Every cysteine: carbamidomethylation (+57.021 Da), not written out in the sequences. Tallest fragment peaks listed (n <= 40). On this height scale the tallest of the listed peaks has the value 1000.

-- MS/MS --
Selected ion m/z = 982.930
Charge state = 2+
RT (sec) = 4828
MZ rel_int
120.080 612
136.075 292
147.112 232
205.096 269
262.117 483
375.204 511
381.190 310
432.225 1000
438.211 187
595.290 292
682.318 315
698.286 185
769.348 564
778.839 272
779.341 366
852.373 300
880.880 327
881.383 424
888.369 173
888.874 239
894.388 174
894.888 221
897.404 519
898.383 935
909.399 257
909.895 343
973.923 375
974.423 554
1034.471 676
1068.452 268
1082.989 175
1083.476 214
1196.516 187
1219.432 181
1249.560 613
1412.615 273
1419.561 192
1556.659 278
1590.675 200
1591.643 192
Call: FGGFGSYSQHQSSYGPMK (prob. 0.99)
Formula: C88H121N23O27S
Calculated mass: 1963.8523 Da
Matched intensity: 77%
Species: Homo sapiens
Ion assignments: 147.112 is y_1; 375.204 is y_3; 432.225 is y_4; 595.290 is y_5; 682.318 is y_6; 769.348 is y_7; 897.404 is y_8; 1034.471 is y_9; 1249.560 is y_11; 1412.615 is y_12; 1556.659 is y_14; 778.839 is y_14++; 852.373 is y_15++; 880.880 is y_16++; 909.399 is y_17++; 205.096 is b_2; 262.117 is b_3; 1068.452 is b_10; 1196.516 is b_11; 1590.675 is b_15; 698.286 is b_7-H2O; 973.923 is prec-H2O++; 974.423 is prec-NH3++; 120.080 is imm F; 136.075 is imm Y; 779.341 is y_14++ iso1; 881.383 is y_16++ iso1; 909.895 is y_17++ iso1

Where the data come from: Species: Homo sapiens. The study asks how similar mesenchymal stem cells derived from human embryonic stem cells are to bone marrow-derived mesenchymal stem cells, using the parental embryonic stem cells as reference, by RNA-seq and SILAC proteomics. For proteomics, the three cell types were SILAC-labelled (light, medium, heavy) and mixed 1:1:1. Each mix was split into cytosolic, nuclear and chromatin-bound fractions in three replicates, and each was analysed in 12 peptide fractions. The sample: material: cultured cells; method: SILAC triplex (light, medium, heavy), Q Exactive HCD DDA; mixed cell types: embryonic stem cells, embryonic stem cell-derived MSC, bone marrow-derived MSC; extract: nuclear protein fraction; fraction: 11. Which fragmentation method? HCD.